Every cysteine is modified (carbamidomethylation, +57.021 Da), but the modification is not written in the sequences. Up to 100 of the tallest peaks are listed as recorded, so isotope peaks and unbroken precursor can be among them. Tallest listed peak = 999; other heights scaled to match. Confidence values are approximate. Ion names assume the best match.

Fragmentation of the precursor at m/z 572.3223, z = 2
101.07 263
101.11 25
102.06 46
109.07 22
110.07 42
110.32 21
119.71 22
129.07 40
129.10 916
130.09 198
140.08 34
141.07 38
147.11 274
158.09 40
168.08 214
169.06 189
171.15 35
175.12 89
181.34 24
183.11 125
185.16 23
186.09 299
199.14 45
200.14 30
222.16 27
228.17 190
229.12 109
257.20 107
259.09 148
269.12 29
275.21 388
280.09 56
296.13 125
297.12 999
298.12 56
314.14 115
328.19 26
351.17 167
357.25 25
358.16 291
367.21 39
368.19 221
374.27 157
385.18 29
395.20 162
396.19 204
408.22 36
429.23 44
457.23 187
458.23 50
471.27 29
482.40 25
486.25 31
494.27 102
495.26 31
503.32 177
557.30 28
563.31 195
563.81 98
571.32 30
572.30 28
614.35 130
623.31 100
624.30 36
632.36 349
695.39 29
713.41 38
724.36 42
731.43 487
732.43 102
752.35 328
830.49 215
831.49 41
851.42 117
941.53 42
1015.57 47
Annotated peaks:
- 147.11: y1 +K
- 275.21: y2 +K
- 374.27: y3 +V
- 503.32: y4 +E
- 632.36: y5 +E
- 731.43: y6 +V
- 830.49: y7 +V
- 1015.57: y9 +GQ
- 186.09: b2 +QG
- 314.14: b3 +Q
- 129.10: y1-H2O
- 130.09: y1-NH3
- 257.20: y2-H2O
- 357.25: y3-NH3
- 614.35: y5-H2O
- 713.41: y6-H2O
- 941.53: y8-NH3
- 471.27: y8-NH3^2
- 168.08: b2-H2O
- 169.06: b2-NH3
- 296.13: b3-H2O
- 297.12: b3-NH3
- 395.20: b4-H2O
- 396.19: b4-NH3
- 494.27: b5-H2O
- 495.26: b5-NH3
- 623.31: b6-H2O
- 624.30: b6-NH3
- 752.35: b7-H2O
- 851.42: b8-H2O
- 101.07: a1
- 158.09: a2
- 563.31: precursor-H2O^2
- 171.15: int. VV-CO
- 199.14: int. VV
- 228.17: int. VK
- 229.12: int. VE
- 259.09: int. EE
- 328.19: int. VVE
- 358.16: int. VEE
- 457.23: int. VVEE
- 486.25: int. EEVK
- 101.11: immonium K
- 102.06: immonium E
- 298.12: b3-NH3 isotope
- 458.23: int. VVEE isotope
- 563.81: precursor-H2O^2 isotope
- 732.43: y6 isotope
- 831.49: y7 isotope
Likeliest peptide: QGQVVEEVKK (very strong, 99%)
Calculated monoisotopic mass: 1142.6295 Da
Precursor mass error: +0.4 ppm
Explained intensity: 87%
Backbone bonds with an ion: 9 of 9
From protein: 40S ribosomal protein S8 (NCU08500, V5IPM8)
Organism: Neurospora crassa

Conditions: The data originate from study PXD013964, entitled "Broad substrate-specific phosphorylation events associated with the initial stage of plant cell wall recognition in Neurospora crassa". Biological source: Neurospora crassa. Sample conditions: strain: FGSC 2489; genotype: wild type; medium: Vogel's salts, pre-grown on 2% sucrose; treatment: glucomannodextrins; dose: 2 mM; time: 2 minute. Enzyme used for proteolysis: trypsin. The instrument used was Q Exactive.